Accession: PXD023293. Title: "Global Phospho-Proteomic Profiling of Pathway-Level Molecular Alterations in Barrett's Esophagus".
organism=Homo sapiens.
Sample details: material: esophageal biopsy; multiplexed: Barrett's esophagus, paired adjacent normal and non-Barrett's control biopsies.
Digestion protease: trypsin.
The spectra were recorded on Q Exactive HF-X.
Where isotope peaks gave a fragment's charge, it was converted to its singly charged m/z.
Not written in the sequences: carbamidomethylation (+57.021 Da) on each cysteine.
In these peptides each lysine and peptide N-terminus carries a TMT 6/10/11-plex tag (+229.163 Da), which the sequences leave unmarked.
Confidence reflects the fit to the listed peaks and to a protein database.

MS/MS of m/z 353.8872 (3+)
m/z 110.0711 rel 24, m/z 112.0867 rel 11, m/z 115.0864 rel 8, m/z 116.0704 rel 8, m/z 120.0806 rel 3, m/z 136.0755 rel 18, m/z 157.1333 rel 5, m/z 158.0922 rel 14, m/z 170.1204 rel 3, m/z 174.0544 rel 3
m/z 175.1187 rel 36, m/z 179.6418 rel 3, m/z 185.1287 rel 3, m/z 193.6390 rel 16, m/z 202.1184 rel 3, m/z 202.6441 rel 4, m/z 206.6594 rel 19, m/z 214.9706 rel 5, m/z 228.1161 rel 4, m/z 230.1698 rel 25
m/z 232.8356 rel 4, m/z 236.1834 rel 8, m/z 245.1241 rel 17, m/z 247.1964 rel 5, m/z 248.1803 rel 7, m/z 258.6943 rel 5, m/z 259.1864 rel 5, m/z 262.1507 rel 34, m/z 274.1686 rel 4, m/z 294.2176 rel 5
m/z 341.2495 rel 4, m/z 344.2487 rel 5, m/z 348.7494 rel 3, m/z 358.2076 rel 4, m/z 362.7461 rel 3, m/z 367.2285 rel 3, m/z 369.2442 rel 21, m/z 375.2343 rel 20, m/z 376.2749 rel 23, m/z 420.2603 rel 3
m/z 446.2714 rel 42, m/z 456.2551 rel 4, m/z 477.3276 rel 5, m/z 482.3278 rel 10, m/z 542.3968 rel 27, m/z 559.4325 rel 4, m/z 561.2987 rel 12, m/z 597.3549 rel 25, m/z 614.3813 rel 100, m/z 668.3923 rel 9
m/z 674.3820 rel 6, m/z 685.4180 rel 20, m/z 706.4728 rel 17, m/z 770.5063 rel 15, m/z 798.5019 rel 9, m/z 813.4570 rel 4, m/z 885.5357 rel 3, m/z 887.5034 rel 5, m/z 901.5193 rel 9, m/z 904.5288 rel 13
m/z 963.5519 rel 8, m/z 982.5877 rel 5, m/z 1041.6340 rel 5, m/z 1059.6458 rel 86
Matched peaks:
b3: 614.3813
precursor: 1059.6458
y4: 446.2714
y1: 175.1187
y2: 262.1507
cleaved tag: 230.1698
b3-NH3: 597.3549
b4: 685.4180
y3: 375.2343
y2-NH3: 245.1241
b1++: 193.6390
a5: 770.5063
y1-NH3: 158.0922
y5: 561.2987
Imm-R-NH3: 112.0867
b2-NH3: 482.3278
b5: 798.5019
b4-NH3: 668.3923
y6: 674.3820
int. AL-CO: 157.1333
y3-NH3: 358.2076
int. AL: 185.1287
b6: 885.5357
Proposed sequence: RLDALSR
Conf.: confident
Elemental formula: C42[13C]4H83N14[15N]O13 | Theoretical neutral mass: 1058.6399 Da | Error: -0.2 ppm | Organism: Homo sapiens | Precursor neutral mass: 1058.640 Da | Order not shown by the fragments: none